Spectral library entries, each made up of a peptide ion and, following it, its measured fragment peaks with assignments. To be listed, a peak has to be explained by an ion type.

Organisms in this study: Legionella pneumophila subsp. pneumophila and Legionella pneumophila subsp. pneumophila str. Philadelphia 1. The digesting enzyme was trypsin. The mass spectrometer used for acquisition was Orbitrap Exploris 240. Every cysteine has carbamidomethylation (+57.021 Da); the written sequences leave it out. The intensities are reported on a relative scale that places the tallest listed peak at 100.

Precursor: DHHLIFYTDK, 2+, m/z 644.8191
120.080: 23 (Imm-F)
129.102: 33 (y1-H2O)
130.086: 21 (y1-NH3)
136.075: 23 (Imm-Y)
147.113: 38 (y1)
223.155: 13 (int HL-CO)
225.098: 22 (a2)
227.176: 6 (int LI)
235.083: 7 (b2-H2O)
251.150: 21 (int HL)
253.093: 100 (b2)
261.159: 6 (int IF)
262.139: 33 (y2)
275.125: 9 (int HH)
363.188: 28 (y3)
372.141: 33 (b3-H2O)
390.152: 39 (b3)
503.234: 14 (b4)
526.252: 18 (y4)
616.321: 13 (b5)
673.319: 17 (y5)
763.391: 6 (b6)
786.403: 15 (y6)
899.480: 21 (y7)
1036.540: 10 (y8)
Confidence: firm, 99%

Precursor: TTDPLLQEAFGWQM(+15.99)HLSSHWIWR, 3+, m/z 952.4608
120.081: 30 (Imm-F)
175.118: 37 (y1)
183.149: 84 (int PL-CO)
185.092: 48 (b2-H2O)
211.144: 100 (int PL)
300.119: 40 (b3-H2O)
318.129: 26 (b3)
324.227: 31 (int PLL)
326.171: 50 (int DPL)
361.198: 31 (y2)
415.182: 30 (b4)
474.282: 26 (y3)
528.266: 30 (b5)
641.348: 30 (b6)
660.361: 28 (y4)
797.416: 24 (y5)
870.414: 38 (y13^2)
947.467: 32 (y15-CH4SO^2)
971.482: 72 (y7)
979.467: 42 (y15^2)
1011.988: 26 (y16-CH4SO^2)
1012.491: 37 (y16-CH4SO^2 iso1)
1043.994: 45 (y16^2)
1076.023: 25 (y17-CH4SO^2)
1084.566: 39 (y8)
1108.024: 41 (y17^2)
1108.521: 69 (y17^2 iso1)
1132.564: 38 (y18-CH4SO^2)
1164.566: 42 (y18^2)
1165.059: 66 (y18^2 iso1)
1221.618: 56 (y9)
1269.627: 29 (y20^2)
Confidence: good, 95%

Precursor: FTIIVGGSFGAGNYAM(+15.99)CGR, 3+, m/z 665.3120
120.081: 100 (Imm-F)
129.066: 6 (int GA)
136.075: 50 (Imm-Y)
172.072: 10 (int GN)
199.180: 16 (int II-CO)
215.140: 7 (int TI)
221.128: 23 (a2)
227.174: 13 (int II)
231.113: 28 (b2-H2O)
232.141: 13 (y2)
249.123: 30 (b2)
344.197: 57 (b3-H2O)
362.208: 20 (b3)
387.159: 7 (y6^2)
392.171: 30 (y3)
447.298: 10 (a4)
475.209: 13 (y4-CH4SO)
475.292: 17 (b4)
539.205: 31 (y4)
546.244: 40 (y5-CH4SO)
610.243: 66 (y5)
709.312: 19 (y6-CH4SO)
757.423: 6 (b8-H2O)
773.304: 34 (y6)
880.371: 27 (y8-CH4SO)
887.352: 13 (y7)
927.341: 11 (y8-NH3)
944.369: 35 (y8)
1008.436: 22 (y10-CH4SO)
1015.414: 10 (y9)
1055.408: 9 (y10-NH3)
1072.436: 20 (y10)
Confidence: firm, 99%

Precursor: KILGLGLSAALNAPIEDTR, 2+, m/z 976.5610
175.118: 16 (y1)
276.167: 92 (y2)
284.196: 14 (int ILG)
327.275: 10 (a3)
337.257: 9 (b3-H2O)
341.217: 11 (int LGLG)
355.270: 15 (b3)
497.381: 28 (a5)
520.229: 9 (y4)
525.375: 30 (b5)
582.397: 11 (b6)
667.489: 12 (a7)
695.477: 26 (b7)
730.374: 57 (y6)
782.523: 13 (b8)
801.407: 37 (y7)
853.550: 12 (b9)
915.443: 48 (y8)
924.595: 16 (b10)
967.554: 12 (precursor-H2O^2)
968.060: 25 (precursor-NH3^2)
1028.542: 41 (y9)
1099.582: 60 (y10)
1170.607: 61 (y11)
1222.742: 12 (b13)
1257.645: 80 (y12)
1370.724: 38 (y13)
1427.754: 100 (y14)
1540.831: 16 (y15)
1597.861: 55 (y16)
1676.958: 14 (b17)
1710.953: 26 (y17)
Confidence: firm, 99%

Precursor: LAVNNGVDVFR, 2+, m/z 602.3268
157.132: 54 (a2)
175.119: 22 (y1)
185.128: 90 (b2)
214.118: 13 (int VN)
284.196: 13 (b3)
322.188: 16 (y2)
421.249: 14 (y3)
536.285: 37 (y4)
635.350: 14 (y5)
692.374: 50 (y6)
806.414: 56 (y7)
903.431: 20 (y8-NH3)
920.456: 100 (y8)
1019.525: 41 (y9)
1090.558: 18 (y10)
Confidence: firm, 99%

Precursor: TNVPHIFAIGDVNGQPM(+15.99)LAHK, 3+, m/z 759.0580
129.102: 12 (y1-H2O)
147.113: 13 (y1)
172.071: 18 (int NG)
216.097: 100 (b2)
235.119: 37 (int PH)
266.160: 14 (y2-H2O)
284.171: 18 (y2)
300.130: 14 (int NGQ)
315.166: 12 (b3)
348.204: 10 (int PHI)
355.208: 11 (y3)
356.693: 16 (y6^2)
566.307: 30 (int PHIFA)
648.386: 50 (y6-CH4SO)
662.360: 18 (b6)
679.389: 15 (int PHIFAI)
712.382: 93 (y6)
809.430: 13 (b7)
833.460: 17 (y8-CH4SO)
880.469: 43 (b8)
897.465: 21 (y8)
947.500: 19 (y9-CH4SO)
993.555: 23 (b9)
1011.508: 24 (y9)
1050.565: 10 (b10)
1165.600: 47 (b11)
1264.682: 11 (b12)
Confidence: firm, 98%